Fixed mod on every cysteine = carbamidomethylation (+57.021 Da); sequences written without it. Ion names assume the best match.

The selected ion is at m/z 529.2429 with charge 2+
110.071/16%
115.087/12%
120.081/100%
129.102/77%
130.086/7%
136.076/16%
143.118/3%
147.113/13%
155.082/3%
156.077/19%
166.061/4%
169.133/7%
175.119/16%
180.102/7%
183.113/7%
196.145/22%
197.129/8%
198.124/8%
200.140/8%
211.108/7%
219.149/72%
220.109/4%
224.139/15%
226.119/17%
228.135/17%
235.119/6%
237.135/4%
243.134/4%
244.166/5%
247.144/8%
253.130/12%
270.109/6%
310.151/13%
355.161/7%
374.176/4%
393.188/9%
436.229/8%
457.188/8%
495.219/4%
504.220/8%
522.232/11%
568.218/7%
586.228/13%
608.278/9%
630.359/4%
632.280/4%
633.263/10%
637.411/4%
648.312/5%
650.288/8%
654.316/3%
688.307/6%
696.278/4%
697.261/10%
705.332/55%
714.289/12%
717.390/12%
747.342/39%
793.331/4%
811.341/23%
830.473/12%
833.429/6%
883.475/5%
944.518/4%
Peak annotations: 110.07 = immonium H; 120.08 = immonium F; 156.08 = y1+; 219.15 = a2+; 235.12 = y2-H2O+; 247.14 = b2+; 253.13 = y2+; 310.15 = y3+; 355.16 = PQE internal; 393.19 = y4-CH4SO+; 457.19 = y4+; 522.23 = y5-CH4SO+; 568.22 = y5-H2O+; 586.23 = y5+; 650.29 = y6-CH4SO+; 696.28 = y6-H2O+; 697.26 = y6-NH3+; 714.29 = y6+; 747.34 = y7-CH4SO+; 793.33 = y7-H2O+; 811.34 = y7+
Likeliest peptide: FVPQEM(ox)GPH
Confidence: secure
Elemental formula: C47H68N12O14S
Monoisotopic mass: 1056.4699 Da
Source protein: Filamin-C (FLNC, Q14315)
Precursor neutral mass: 1056.471 Da
Order not shown by the fragments: F1-V2

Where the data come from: Biological source: Homo sapiens. Sample conditions: clinical group: histologically normal; time: adult; material: heart; extract: basic reversed-phase peptide fractionation; method: basic reversed-phase fractionation, LTQ Orbitrap Elite; fraction: 13. Fragmentation used: HCD.